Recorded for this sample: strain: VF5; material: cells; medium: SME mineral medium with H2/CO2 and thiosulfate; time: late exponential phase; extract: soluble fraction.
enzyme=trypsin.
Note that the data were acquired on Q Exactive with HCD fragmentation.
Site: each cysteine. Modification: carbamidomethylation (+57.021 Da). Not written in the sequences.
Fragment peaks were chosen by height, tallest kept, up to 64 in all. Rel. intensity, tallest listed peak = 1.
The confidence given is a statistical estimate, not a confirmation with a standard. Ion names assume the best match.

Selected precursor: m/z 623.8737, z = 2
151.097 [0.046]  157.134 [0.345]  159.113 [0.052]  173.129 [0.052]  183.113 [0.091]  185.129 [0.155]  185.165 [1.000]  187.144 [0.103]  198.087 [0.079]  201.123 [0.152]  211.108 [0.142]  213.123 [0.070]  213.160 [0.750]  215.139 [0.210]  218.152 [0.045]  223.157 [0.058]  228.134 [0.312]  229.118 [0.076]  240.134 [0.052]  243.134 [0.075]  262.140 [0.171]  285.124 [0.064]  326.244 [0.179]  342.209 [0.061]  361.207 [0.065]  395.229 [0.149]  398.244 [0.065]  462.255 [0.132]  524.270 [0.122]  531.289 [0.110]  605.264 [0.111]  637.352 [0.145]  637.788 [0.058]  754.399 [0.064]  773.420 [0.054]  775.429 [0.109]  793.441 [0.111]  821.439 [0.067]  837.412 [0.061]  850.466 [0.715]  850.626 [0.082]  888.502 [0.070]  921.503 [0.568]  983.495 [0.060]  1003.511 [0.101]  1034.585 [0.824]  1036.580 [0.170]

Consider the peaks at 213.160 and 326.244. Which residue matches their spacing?
The peaks are 113.084 apart, matching leucine or isoleucine (L/I) with residue mass 113.084.

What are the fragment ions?
y3 +TFK 395.229; y4 +E 524.270; y5 +I 637.352; y7 +GV 793.441; y8 +G 850.466; y9 +A 921.503; y10 +L 1034.585; b2 +IV 213.160; b3 +L 326.244; y7-H2O 775.429; a2 185.165; int(LA-CO) 157.134; int(LA) 185.129; int(IE-CO) 215.139; int(IE) 243.134

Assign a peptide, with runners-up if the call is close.
IVLAGGVIETFK (confidence 99%)

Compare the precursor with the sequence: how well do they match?
m/z calculated: 623.8739. Resulting error: -0.3 ppm.

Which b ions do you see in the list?
b2 and b3.

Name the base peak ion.
The peak at m/z 185.165 belongs to a2, i.e. the first 2 residues (IV), charge 1+, minus CO.

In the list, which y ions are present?
y3, y4, y5, y7, y8, y9 and y10.